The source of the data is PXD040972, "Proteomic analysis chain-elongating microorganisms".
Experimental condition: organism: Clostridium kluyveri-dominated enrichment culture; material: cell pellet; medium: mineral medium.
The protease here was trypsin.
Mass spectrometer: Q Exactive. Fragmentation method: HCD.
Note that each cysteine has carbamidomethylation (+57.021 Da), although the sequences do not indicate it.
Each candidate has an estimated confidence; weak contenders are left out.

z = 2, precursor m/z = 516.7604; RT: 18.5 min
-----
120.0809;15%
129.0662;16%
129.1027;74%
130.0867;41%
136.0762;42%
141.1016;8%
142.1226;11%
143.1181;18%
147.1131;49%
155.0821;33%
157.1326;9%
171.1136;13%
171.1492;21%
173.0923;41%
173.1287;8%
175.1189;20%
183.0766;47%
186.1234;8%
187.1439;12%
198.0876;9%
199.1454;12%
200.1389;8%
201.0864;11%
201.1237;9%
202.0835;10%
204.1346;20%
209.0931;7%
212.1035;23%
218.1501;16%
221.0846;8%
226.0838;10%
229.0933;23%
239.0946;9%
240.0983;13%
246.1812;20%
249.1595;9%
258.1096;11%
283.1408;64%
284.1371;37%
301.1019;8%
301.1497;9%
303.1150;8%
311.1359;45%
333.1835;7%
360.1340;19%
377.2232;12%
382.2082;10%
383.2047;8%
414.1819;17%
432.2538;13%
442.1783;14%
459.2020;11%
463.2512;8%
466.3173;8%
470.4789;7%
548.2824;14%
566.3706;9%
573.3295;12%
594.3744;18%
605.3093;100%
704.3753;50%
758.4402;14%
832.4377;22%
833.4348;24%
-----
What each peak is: y1 +K = 147.1131, y2 +V = 246.1812, y3 +M = 377.2232, y5 +GN = 548.2824, y6 +G = 605.3093, y7 +V = 704.3753, y9 +GA = 832.4377, b2 +EA = 201.0864, b3 +G = 258.1096, y1-H2O = 129.1027, y1-NH3 = 130.0867, b2-H2O = 183.0766, b3-H2O = 240.0983, b4-H2O = 311.1359, a2 = 173.0923, int(GGN) = 229.0933, int(GNM) = 303.1150, int(GGNM) = 360.1340, y9 isotope = 833.4348
Interpretation: EAGAVGGNMVK 99%
PTMs: none | Theoretical neutral mass: 1031.5070 Da | Bond coverage: 8 of 10 | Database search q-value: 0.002 | Order not fixed by the main ion series: E1-A2, G7-N8